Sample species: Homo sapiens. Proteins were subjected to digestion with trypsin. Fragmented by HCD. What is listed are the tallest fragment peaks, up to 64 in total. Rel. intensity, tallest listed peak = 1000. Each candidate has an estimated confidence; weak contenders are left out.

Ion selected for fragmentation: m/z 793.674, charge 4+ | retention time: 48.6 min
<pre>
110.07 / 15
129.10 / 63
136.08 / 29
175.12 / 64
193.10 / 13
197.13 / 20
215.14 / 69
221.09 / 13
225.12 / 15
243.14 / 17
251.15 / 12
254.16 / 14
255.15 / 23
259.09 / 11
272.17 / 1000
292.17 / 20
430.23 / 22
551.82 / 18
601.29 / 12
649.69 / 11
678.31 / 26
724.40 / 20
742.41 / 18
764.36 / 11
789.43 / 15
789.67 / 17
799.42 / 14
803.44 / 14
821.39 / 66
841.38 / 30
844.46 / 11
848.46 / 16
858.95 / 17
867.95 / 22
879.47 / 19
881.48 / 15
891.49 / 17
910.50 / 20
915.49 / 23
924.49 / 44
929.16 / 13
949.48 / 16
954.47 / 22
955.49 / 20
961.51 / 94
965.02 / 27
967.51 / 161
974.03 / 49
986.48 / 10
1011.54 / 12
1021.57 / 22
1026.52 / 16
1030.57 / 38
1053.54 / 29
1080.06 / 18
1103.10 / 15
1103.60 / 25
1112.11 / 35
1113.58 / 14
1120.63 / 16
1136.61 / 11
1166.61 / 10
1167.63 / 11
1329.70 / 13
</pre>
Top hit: EIEEKLHKLFSQDHLVIYKGYVDDPR (prob. 99%)
Modifications: none
Elemental formula: C145H223N37O43
Matched intensity: 81%
Backbone bonds with an ion: 17 of 25
Protein: ADP-ribose pyrophosphatase, mitochondrial (NUDT9, Q9BW91)
Residues: 248-273
Species: Homo sapiens
Order not shown by the fragments: E1-I2, E3-K5, K8-L9, F10-D13, V22-D23
Peak annotations:
<pre>
110.07 / 15 imm H
129.10 / 63 ?
136.08 / 29 imm Y
175.12 / 64 y1
193.10 / 13 internal GY-CO
197.13 / 20 ?
215.14 / 69 a2
221.09 / 13 internal GY
225.12 / 15 b2-H2O
243.14 / 17 b2
251.15 / 12 internal LH
254.16 / 14 y2-H2O
255.15 / 23 y2-NH3
259.09 / 11 internal EE
272.17 / 1000 y2
292.17 / 20 internal YK
430.23 / 22 ?
551.82 / 18 b9-H2O 2+
601.29 / 12 y5
649.69 / 11 b16 3+
678.31 / 26 ?
724.40 / 20 b6-H2O
742.41 / 18 b6
764.36 / 11 y6
789.43 / 15 prec-NH3 4+
789.67 / 17 ?
799.42 / 14 b13 2+
803.44 / 14 b20 3+
821.39 / 66 y7
841.38 / 30 ?
844.46 / 11 ?
848.46 / 16 y21 3+
858.95 / 17 b14-H2O 2+
867.95 / 22 b14 2+
879.47 / 19 b7
881.48 / 15 ?
891.49 / 17 ?
910.50 / 20 ?
915.49 / 23 b15-H2O 2+
924.49 / 44 b15 2+
929.16 / 13 b23 3+
949.48 / 16 y8
954.47 / 22 ?
955.49 / 20 ?
961.51 / 94 ?
965.02 / 27 b16-H2O 2+
967.51 / 161 b24 3+
974.03 / 49 b16 2+
986.48 / 10 ?
1011.54 / 12 ?
1021.57 / 22 b17-H2O 2+
1026.52 / 16 y17 2+
1030.57 / 38 b17 2+
1053.54 / 29 ?
1080.06 / 18 ?
1103.10 / 15 b18-H2O 2+
1103.60 / 25 b18-H2O 2+ iso1
1112.11 / 35 b18 2+
1113.58 / 14 ?
1120.63 / 16 b9
1136.61 / 11 ?
1166.61 / 10 ?
1167.63 / 11 b19-NH3 2+
1329.70 / 13 ?
</pre>